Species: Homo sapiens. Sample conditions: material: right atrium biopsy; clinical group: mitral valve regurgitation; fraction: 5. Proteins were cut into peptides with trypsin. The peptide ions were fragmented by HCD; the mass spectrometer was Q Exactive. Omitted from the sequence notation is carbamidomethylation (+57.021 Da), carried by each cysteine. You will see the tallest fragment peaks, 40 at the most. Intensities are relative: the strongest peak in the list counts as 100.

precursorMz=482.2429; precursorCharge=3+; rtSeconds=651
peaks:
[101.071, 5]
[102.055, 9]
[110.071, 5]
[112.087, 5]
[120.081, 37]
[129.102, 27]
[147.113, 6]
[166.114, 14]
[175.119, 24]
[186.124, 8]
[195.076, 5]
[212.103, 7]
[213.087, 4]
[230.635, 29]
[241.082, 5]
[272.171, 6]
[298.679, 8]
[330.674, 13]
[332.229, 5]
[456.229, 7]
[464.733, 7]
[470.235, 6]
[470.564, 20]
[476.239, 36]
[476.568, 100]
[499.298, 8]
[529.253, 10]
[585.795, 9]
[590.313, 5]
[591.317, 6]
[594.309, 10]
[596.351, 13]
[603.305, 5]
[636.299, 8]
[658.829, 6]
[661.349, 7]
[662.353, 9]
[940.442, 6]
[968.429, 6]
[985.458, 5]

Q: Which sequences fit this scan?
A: QELEREAEERR
P(correct): 99%

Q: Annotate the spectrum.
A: 175.12: y1, 166.11: y2^2+, 230.64: y3^2+, 330.67: y5^2+, 594.31: y9^2+, 658.83: y10^2+, 985.46: b8, 464.73: y7-NH3^2+, 529.25: y8-NH3^2+, 585.80: y9-NH3^2+, 241.08: b2-NH3, 968.43: b8-NH3, 101.07: a1, 476.24: parent-H2O^3+, 476.57: parent-NH3^3+, 102.06: imm. E, 112.09: imm. R-NH3

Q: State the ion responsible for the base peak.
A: The m/z 476.568 peak is parent-NH3^3+, meaning the whole peptide after loss of ammonia.